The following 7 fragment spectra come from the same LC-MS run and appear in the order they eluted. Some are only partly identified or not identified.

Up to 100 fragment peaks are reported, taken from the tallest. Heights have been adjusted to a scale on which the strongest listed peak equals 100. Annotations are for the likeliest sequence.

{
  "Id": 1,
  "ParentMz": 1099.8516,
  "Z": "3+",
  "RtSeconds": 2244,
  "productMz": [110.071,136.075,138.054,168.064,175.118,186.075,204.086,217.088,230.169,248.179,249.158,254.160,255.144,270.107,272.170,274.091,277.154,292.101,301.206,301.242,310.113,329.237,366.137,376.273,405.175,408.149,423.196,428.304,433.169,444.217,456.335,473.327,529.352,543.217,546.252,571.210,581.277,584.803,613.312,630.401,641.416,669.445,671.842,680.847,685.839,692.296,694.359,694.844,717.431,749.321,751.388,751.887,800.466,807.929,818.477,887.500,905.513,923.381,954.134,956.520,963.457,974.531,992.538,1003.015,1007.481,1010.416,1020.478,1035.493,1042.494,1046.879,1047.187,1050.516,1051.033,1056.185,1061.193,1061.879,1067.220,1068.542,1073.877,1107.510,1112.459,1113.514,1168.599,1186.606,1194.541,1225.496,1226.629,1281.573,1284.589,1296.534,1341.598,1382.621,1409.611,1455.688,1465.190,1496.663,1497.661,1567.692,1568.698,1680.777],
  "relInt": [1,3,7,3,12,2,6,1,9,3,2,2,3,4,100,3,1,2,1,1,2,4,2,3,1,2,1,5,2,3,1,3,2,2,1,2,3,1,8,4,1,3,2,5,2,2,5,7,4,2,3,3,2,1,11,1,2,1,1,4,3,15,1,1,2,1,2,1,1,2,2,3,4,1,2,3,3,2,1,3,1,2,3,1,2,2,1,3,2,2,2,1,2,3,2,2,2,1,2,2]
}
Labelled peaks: y1 at 175.118, y2 at 272.170, y4 at 444.217, y5 at 581.277, y6 at 694.359, y9 at 963.457, y10 at 1020.478, y11 at 1107.510, y12 at 1194.541, y13 at 1281.573, y14 at 1382.621, y15 at 1496.663, y16 at 1567.692, y17 at 1680.777, y20++ at 1007.481, y22++ at 1113.514, b1 at 329.237, b2 at 428.304, b3 at 529.352, b4 at 630.401, b5 at 717.431, b6 at 818.477, b7 at 905.513, b10 at 1284.589, b11 at 1341.598, y2-H2O at 254.160, y2-NH3 at 255.144, b6-H2O at 800.466, b7-H2O at 887.500, b8-H3PO4 at 974.531, b10-H3PO4 at 1186.606, a1 at 301.242, internal-YI-CO at 249.158, internal-PN(deam)G at 270.107, internal-YI at 277.154, internal-HGD at 310.113, internal-GDLH at 423.196, internal-PN(deam)GY at 433.169, internal-PN(deam)GYI at 546.252, Imm-H at 110.071, Imm-Y at 136.075, whole tag at 230.169, y15 isotope at 1497.661, y16 isotope at 1568.698
Proposed peptide: (tmt)-VVTTSTSS(ph)PN(deam)GYILANTSSSGPGDLHGDPR (strong, 90%)
Theoretical neutral mass: 3296.5401 Da; Precursor mass error: -2.2 ppm; Source protein: Forkhead box K1 (foxk1, Q7SYM1); Organism: Danio rerio

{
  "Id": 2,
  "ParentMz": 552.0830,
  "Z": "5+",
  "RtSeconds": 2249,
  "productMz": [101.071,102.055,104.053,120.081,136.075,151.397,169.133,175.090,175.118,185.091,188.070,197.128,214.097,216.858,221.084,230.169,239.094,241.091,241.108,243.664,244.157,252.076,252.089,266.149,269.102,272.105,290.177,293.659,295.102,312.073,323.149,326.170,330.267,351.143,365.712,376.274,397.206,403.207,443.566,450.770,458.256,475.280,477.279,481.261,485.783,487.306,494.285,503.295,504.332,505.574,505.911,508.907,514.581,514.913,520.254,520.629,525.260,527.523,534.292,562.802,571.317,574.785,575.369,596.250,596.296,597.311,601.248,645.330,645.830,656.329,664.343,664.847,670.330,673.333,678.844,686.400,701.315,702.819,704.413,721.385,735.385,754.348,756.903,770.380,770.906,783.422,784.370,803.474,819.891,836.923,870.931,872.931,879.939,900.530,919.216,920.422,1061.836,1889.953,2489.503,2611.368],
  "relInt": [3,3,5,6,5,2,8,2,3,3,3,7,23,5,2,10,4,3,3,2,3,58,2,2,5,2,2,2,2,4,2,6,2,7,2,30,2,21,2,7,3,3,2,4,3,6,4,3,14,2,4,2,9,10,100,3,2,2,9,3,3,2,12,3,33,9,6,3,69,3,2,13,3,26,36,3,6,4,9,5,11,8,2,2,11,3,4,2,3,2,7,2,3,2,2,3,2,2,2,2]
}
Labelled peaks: y1 at 376.274, y2 at 504.332, y3 at 575.369, y4 at 704.413, y5 at 803.474, y6 at 900.530, y6++ at 450.770, y7++ at 494.285, b2 at 458.256, b7++ at 534.292, b8++ at 562.802, b11++ at 784.370, b12++ at 819.891, y2-NH3 at 487.306, y2-NH3++ at 244.157, y4-H2O at 686.400, b9-H3PO4++ at 597.311, b10-H3PO4++ at 678.844, b11-H3PO4++ at 735.385, b12-H3PO4++ at 770.906, b14-H3PO4++ at 879.939, b14-NH3++ at 920.422, internal-PVE at 326.170, internal-PVEA at 397.206, Imm-Q at 101.071, Imm-E at 102.055, Imm-M at 104.053, Imm-Y at 136.075, whole tag at 230.169
Proposed peptide: (tmt)-NNQPLRN(deam)GS(ph)YIAMSPVEAQK(tmt) (strong, 85%)
Theoretical neutral mass: 2755.3770 Da; Precursor mass error: +0.6 ppm; Source protein: Lysosome membrane protein 2a (scarb2a, Q8JGR8); Organism: Danio rerio

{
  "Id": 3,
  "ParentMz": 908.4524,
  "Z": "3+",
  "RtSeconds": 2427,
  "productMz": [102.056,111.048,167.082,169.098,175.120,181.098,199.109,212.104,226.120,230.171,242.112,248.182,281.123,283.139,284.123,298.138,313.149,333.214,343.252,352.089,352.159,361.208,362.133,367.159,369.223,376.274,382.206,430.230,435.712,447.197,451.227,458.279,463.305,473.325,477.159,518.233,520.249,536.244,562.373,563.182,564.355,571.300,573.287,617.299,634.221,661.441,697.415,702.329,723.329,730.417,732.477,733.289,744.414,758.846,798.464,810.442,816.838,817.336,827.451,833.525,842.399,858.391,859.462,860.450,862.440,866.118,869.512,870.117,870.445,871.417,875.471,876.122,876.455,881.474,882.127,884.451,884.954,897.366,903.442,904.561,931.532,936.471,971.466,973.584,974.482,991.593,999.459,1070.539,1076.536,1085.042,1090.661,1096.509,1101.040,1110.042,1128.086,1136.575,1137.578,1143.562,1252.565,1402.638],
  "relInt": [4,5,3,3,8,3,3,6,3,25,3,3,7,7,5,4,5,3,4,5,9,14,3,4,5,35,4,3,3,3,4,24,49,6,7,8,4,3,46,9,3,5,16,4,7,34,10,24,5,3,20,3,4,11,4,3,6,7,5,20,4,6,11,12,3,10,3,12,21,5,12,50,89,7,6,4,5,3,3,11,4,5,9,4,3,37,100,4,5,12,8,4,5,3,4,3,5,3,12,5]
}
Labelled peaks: y1 at 376.274, y2 at 463.305, y3 at 562.373, y4 at 661.441, y5 at 732.477, y6 at 833.525, y7 at 904.561, y8 at 991.593, y9 at 1090.661, y15++ at 862.440, b1 at 361.208, b3 at 573.287, b4 at 702.329, b7 at 999.459, b8 at 1096.509, y8-H2O at 973.584, b10-H3PO4 at 1252.565, a1 at 333.214, a7 at 971.466, internal-PA at 169.098, internal-PNA at 283.139, internal-EPA at 298.138, internal-PSS(ph) at 352.089, internal-PNAV at 382.206, internal-PSS(ph)PN at 563.182, internal-PSS(ph)PNA at 634.221, Imm-E at 102.056, whole tag at 230.171
Proposed peptide: (tmt)-MPDEPAEPSS(ph)PNAVSATAVVSK(tmt) via the M+1 peak (moderate, 70%); alternatively (tmt)-MPDEPAEPS(ph)SPNAVSATAVVSK(tmt) via the M+1 peak (very weak, 30%)
Source protein: Bromodomain-containing protein 3b isoform X1 (brd3b, A0AC58JHJ2); Organism: Danio rerio

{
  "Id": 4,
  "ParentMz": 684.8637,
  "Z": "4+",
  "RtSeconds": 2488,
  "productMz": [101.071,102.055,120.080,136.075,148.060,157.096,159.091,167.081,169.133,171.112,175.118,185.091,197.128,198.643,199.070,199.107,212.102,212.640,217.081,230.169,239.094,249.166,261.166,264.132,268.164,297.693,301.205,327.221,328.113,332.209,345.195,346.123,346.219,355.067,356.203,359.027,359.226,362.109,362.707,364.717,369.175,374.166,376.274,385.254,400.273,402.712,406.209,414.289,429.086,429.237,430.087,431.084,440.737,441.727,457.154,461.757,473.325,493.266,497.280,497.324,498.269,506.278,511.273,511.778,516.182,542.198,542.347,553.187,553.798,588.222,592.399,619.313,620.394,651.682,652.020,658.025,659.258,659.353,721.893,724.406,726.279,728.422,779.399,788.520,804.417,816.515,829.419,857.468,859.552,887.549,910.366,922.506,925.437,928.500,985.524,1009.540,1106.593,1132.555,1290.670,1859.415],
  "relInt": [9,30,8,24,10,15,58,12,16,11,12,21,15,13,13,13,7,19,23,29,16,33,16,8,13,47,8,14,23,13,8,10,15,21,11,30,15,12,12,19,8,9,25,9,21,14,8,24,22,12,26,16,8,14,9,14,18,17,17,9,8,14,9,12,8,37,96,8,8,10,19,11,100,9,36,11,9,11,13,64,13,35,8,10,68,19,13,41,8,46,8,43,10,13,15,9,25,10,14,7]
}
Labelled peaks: y1 at 175.118, y3 at 385.254, y6 at 724.406, y6++ at 362.707, y8 at 922.506, y8++ at 461.757, y9 at 1009.540, y10 at 1106.593, y10++ at 553.798, y12 at 1290.670, y17++ at 925.437, b1 at 327.221, b4 at 620.394, b6 at 816.515, b7 at 887.549, y15-H3PO4++ at 779.399, a4 at 592.399, a6 at 788.520, a7 at 859.552, internal-PVA at 268.164, internal-PPS(ph) at 362.109, internal-PSPS at 369.175, Imm-Q at 101.071, whole tag at 230.169
Proposed peptide: (tmt)-PPPVPVAPPS(ph)PTPSPSPTPNQPLR (weak, 60%); alternatively (tmt)-PPPVPVAPPSPT(ph)PSPSPTPNQPLR (very weak, 30%); alternatively (tmt)-PPPVPVAPPSPTPS(ph)PSPTPNQPLR (very weak, 5%)
Source protein: La-related protein 4 isoform X1 (larp4ab, A0A8M9PRY7); Organism: Danio rerio

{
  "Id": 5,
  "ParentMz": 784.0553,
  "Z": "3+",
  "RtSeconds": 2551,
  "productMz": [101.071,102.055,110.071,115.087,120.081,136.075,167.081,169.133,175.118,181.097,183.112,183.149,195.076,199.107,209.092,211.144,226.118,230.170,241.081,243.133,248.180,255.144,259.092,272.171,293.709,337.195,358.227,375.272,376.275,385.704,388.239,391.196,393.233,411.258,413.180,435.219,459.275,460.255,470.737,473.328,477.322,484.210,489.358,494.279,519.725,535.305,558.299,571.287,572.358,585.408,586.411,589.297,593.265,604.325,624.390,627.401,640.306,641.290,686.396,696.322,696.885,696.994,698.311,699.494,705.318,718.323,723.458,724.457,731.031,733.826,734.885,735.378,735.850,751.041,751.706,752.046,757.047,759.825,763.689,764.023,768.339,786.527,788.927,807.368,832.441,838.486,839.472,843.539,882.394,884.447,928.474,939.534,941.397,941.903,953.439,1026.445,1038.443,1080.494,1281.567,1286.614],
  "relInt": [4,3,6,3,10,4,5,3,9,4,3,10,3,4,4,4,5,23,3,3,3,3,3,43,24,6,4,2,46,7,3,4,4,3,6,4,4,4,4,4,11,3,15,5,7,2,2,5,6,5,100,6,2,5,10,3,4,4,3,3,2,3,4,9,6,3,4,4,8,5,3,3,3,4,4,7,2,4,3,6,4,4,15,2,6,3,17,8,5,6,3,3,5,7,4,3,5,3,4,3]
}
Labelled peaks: y1 at 376.275, y2 at 477.322, y3 at 624.390, y4 at 723.458, y5 at 838.486, y6 at 939.534, b1 at 358.227, b7 at 1038.443, b2-H2O at 411.258, Imm-Q at 101.071, Imm-E at 102.055, Imm-F at 120.081, whole tag at 230.170, y4 isotope at 724.457
Proposed peptide: (tmt)-QAS(ph)QENALEETDVFTK(tmt) via the M+2 peak (strong, 90%)
Theoretical neutral mass: 2347.1350 Da; Source protein: non-specific serine/threonine protein kinase (bmp2k, A0A0R4IUS2); Organism: Danio rerio

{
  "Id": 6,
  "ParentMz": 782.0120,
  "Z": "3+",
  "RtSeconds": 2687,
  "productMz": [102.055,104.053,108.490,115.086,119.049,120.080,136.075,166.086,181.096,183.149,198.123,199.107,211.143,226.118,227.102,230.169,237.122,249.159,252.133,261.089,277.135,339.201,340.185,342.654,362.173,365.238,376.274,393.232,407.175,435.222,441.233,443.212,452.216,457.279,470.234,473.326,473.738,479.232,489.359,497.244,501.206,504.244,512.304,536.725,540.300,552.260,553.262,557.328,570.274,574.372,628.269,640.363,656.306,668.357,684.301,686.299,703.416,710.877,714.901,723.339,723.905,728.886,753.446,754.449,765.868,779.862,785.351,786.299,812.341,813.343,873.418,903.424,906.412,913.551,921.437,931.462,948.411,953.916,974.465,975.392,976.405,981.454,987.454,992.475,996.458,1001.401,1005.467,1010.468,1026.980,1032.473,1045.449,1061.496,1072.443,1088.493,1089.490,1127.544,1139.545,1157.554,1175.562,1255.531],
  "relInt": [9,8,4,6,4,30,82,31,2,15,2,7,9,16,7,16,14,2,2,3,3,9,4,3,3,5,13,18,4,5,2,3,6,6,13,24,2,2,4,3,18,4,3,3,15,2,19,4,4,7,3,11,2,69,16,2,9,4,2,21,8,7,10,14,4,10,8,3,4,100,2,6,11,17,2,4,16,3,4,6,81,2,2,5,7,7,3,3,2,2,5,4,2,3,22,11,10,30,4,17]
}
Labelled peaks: y1 at 166.086, y2 at 237.122, y4 at 435.222, y7 at 786.299, y11 at 1255.531, y11++ at 628.269, b1 at 393.232, b2 at 553.262, b3 at 684.301, b4 at 813.343, b5 at 976.405, b6 at 1089.490, b10++ at 779.862, y5-H3PO4 at 504.244, y9-H3PO4 at 931.462, y11-H3PO4 at 1157.554, b13-H3PO4++ at 906.412, b15-H3PO4++ at 1005.467, b15-H2O++ at 1045.449, a1 at 365.238, a3 at 656.306, a4 at 785.351, a5 at 948.411, a6 at 1061.496, internal-PT-H2O at 181.096, internal-IP-CO at 183.149, internal-PT at 199.107, internal-IP at 211.143, internal-PE at 227.102, internal-ME at 261.089, internal-IPE at 340.185, internal-PESR at 470.234, Imm-E at 102.055, Imm-M at 104.053, Imm-F at 120.080, Imm-Y at 136.075, whole tag at 230.169
Proposed peptide: (tmt)-YC(cam)MEYIPESRPSS(ph)PTAF (strong, 90%); alternatively (tmt)-YC(cam)MEYIPESRPS(ph)SPTAF (very weak, 5%)
Theoretical neutral mass: 2343.0156 Da; Precursor mass error: -0.6 ppm; Source protein: Histidine ammonia-lyase isoform X1 (hal, A0AC58IU14); Organism: Danio rerio

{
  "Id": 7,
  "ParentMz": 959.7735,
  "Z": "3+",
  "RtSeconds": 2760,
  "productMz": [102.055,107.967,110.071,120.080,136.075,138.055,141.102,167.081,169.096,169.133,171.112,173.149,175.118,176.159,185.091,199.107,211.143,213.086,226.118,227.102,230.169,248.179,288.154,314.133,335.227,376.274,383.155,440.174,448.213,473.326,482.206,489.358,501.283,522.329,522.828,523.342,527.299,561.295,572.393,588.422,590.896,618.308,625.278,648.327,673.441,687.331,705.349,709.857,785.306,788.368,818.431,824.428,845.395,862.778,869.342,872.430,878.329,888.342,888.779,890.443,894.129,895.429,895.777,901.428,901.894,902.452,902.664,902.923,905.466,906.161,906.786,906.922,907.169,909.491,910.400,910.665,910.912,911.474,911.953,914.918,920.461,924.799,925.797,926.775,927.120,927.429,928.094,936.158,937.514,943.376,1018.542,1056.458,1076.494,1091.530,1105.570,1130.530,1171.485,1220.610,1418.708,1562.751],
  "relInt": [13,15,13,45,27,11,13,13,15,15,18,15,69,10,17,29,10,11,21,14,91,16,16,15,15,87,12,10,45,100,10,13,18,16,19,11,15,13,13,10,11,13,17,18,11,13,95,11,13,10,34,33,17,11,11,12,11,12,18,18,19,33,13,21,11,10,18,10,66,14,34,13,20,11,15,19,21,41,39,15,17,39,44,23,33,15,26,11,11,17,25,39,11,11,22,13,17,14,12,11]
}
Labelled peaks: y1 at 175.118, y4 at 448.213, y5 at 561.295, y6 at 648.327, y7 at 705.349, y8 at 818.431, y9 at 905.466, y10 at 1018.542, y11 at 1105.570, y12 at 1220.610, y14 at 1418.708, y14++ at 709.857, y16 at 1562.751, b3 at 625.278, b4 at 785.306, b6 at 943.376, b7 at 1056.458, b8 at 1171.485, b3-H3PO4 at 527.299, b4-H3PO4 at 687.331, b5-H3PO4 at 788.368, b6-H3PO4 at 845.395, b9-H3PO4 at 1130.530, precursor-H3PO4+++ at 927.120, internal-SLS at 288.154, internal-PTD at 314.133, whole tag at 230.169
Proposed peptide: (tmt)-S(ph)LDC(cam)TGLN(deam)GSSGPTDSLSLGSLSADR (strong, 90%)
Theoretical neutral mass: 2876.2950 Da; Precursor mass error: +1.3 ppm; Source protein: LOW QUALITY PROTEIN: hyccin 2 (LOC100534965, A0AC58GTF4); Organism: Danio rerio

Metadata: The sample was prepared from Danio rerio. Sample conditions: material: liver; extract: IMAC phosphopeptide enrichment; tmt mix: wild type and elovl6 knockout livers. The protease used was trypsin. Measured on Q Exactive Plus (HCD).